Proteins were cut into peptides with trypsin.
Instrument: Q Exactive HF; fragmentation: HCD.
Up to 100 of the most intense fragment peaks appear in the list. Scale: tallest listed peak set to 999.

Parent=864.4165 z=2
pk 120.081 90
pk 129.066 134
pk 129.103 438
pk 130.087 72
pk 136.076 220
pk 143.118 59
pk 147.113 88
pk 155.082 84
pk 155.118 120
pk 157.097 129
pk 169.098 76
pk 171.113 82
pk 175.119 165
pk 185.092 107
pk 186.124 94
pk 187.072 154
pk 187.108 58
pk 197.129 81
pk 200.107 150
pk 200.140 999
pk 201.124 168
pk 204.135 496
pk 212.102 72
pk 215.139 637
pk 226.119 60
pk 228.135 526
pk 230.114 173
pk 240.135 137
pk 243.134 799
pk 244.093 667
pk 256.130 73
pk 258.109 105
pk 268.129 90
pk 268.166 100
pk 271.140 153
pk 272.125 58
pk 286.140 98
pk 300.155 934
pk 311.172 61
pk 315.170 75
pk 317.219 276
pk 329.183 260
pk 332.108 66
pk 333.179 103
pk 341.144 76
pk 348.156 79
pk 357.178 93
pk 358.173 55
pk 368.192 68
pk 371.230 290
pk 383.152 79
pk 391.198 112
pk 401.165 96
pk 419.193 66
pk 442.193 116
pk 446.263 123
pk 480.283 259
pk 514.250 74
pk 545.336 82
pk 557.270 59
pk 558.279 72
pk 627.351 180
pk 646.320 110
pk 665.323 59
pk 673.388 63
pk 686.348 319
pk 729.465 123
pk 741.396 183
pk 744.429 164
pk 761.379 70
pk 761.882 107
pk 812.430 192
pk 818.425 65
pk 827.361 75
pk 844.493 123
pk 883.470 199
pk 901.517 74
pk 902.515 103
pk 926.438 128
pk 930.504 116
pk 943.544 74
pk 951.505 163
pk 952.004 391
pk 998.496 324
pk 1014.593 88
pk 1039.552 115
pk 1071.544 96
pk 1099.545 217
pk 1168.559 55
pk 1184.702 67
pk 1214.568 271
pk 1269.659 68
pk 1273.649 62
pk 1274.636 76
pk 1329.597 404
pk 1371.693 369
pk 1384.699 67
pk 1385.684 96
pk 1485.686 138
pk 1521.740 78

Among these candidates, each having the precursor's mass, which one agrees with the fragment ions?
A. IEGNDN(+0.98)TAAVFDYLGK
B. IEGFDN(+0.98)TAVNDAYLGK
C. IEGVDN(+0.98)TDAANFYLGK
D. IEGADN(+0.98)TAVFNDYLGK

C.

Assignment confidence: firm
Interpreted peaks: 120.081 is immonium F, 129.103 is y1-H2O, 130.087 is y1-NH3, 136.076 is immonium Y, 147.113 is y1, 186.124 is y2-H2O, 187.108 is y2-NH3, 204.135 is y2, 215.139 is a2, 243.134 is b2, 258.109 is internal-DAA, 268.129 is internal-EGV-H2O, 272.125 is internal-GVD, 286.140 is internal-EGV, 300.155 is b3, 317.219 is y3, 332.108 is internal-DN(+0.98)T, 401.165 is internal-EGVD, 480.283 is y4, 514.250 is b5, 627.351 is y5, 741.396 is y6, 812.430 is y7, 883.470 is y8, 998.496 is y9, 1099.545 is y10, 1214.568 is y11, 1329.597 is y12, 1485.686 is y14